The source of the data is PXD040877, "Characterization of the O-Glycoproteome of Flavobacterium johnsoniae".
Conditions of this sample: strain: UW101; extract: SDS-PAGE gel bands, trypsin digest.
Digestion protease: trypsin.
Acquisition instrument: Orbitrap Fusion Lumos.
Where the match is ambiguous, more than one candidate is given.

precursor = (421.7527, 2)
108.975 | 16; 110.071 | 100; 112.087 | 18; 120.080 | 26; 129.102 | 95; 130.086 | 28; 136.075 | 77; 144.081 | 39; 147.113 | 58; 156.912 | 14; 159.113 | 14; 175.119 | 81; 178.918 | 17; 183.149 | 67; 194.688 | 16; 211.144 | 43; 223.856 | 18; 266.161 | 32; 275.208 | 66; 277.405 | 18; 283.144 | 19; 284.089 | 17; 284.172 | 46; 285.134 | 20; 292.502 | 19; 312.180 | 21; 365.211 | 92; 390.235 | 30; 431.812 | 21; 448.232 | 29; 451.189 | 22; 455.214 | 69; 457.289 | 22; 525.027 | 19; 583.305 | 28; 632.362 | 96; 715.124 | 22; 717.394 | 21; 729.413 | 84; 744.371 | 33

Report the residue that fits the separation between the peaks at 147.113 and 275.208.
The peaks are 128.095 apart, matching lysine (K) with residue mass 128.095.

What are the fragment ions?
147.113: y1 +K | 275.208: y2 +K | 390.235: y3 +D | 632.362: y5 +LE | 729.413: y6 +P | 365.211: y6^2+ | 211.144: b2 +IP | 129.102: y1-18 | 130.086: y1-17 | 183.149: a2 | 455.214: internal-PLED | 583.305: internal-PLEDK

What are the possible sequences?
IPLEDKK
Confidence: 95%
Lower-ranked matches: none in contention

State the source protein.
Dihydroorotase, multifunctional complex type (Fjoh_0553, A5FMI4), residues 251 to 257.